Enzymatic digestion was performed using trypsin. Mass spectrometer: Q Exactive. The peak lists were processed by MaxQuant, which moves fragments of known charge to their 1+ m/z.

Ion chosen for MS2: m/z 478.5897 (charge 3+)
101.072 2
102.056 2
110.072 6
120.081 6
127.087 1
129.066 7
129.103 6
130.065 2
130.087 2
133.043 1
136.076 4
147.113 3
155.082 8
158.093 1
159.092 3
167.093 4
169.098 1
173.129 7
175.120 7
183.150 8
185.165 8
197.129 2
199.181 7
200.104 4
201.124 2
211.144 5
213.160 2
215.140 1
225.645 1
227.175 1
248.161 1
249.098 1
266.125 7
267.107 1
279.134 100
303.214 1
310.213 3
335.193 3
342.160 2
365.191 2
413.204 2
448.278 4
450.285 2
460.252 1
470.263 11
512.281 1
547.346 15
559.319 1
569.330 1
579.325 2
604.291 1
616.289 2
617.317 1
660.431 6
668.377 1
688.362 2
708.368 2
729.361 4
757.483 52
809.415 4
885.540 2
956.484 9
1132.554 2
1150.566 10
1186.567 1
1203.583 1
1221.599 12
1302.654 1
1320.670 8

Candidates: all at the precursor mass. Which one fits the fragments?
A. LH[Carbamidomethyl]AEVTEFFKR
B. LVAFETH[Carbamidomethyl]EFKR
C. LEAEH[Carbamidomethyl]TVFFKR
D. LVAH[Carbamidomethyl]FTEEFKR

D - LVAH[Carbamidomethyl]FTEEFKR. Matched b and y ion counts: 6 for A, 9 for B, 5 for C and 12 for D.

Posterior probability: 90%
Matched peaks: 1221.599 y9 | 1150.566 y8 | 956.484 y7 | 185.165 a2 | 1320.670 y10 | 175.120 y1 | 120.081 F immonium | 110.072 H immonium | 809.415 y6 | 450.285 y3 | 579.325 y4 | 102.056 E immonium | 213.160 b2 | 708.368 y5 | 1132.554 y8-H2O | 365.191 internal VAH[Carbamidomethyl] | 225.645 y3++ | 1203.583 y9-H2O | 303.214 y2 | 158.093 y1-NH3 | 1302.654 y10-H2O